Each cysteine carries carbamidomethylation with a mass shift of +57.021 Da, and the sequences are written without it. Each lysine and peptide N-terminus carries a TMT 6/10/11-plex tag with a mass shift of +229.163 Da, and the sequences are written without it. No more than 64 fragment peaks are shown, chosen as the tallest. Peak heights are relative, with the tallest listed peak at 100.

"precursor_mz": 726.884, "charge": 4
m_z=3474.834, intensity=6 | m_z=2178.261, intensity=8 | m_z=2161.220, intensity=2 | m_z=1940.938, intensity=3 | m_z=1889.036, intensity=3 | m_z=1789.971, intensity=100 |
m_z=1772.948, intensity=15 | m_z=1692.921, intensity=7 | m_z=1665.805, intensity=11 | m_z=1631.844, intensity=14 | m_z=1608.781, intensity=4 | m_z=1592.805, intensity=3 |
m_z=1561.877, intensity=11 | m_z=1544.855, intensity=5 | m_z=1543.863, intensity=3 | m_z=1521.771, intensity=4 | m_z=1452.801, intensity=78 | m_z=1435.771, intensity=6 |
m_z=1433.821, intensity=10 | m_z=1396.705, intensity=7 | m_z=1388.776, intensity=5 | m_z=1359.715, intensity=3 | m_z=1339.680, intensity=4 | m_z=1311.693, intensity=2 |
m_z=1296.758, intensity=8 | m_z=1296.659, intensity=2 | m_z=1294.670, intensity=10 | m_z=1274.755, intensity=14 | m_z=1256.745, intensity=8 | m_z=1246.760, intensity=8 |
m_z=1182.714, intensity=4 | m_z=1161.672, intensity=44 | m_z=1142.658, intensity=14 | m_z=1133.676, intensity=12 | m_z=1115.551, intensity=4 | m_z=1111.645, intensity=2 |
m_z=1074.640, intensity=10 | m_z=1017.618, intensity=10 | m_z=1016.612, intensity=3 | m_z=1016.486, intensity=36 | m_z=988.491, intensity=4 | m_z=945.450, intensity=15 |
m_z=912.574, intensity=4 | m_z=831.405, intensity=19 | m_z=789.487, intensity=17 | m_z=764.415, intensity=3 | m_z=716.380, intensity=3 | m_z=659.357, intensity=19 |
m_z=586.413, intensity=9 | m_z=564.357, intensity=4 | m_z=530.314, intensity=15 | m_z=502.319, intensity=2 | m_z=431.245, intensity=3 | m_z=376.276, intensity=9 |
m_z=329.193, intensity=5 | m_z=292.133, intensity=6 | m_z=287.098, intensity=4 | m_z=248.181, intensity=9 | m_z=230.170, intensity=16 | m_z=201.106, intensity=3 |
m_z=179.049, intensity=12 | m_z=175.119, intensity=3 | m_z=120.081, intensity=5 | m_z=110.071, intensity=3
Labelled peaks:
ion	m/z
y_1	376.276
y_3	586.413
y_6	912.574
y_8	1182.714
y_9	1296.758
y_10	1433.821
y_11	1561.877
y_12	1692.921
y_13	1789.971
y_14	1889.036
y_21++	1294.670
b_2	431.245
b_3	530.314
b_4	659.357
b_5	716.380
b_6	831.405
b_7	945.450
b_8	1016.486
b_9	1115.551
y_11-H2O	1543.863
y_11-NH3	1544.855
y_13-NH3	1772.948
a_3	502.319
a_8	988.491
internal GDN	287.098
imm. H	110.071
whole tag	230.170
Peptide matches: {"SNVEGDNAVPMQHNNRPTQPLK": "high"}
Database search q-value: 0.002; Source protein: Carbonic anhydrase 1 (CA1, P00915); Protein's organism: Homo sapiens; Cleavage: one end was not made by the enzyme; Order taken from the database: N15-R16, P17-Q19, P20-L21

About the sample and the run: In terms of species, the sample is from Homo sapiens. Sample details: material: esophageal biopsy; multiplexed: Barrett's esophagus, paired adjacent normal and non-Barrett's control biopsies. The protease here was trypsin. Instrument for these spectra: Q Exactive HF-X. Charge deconvolution was applied to those fragments whose charge was readable.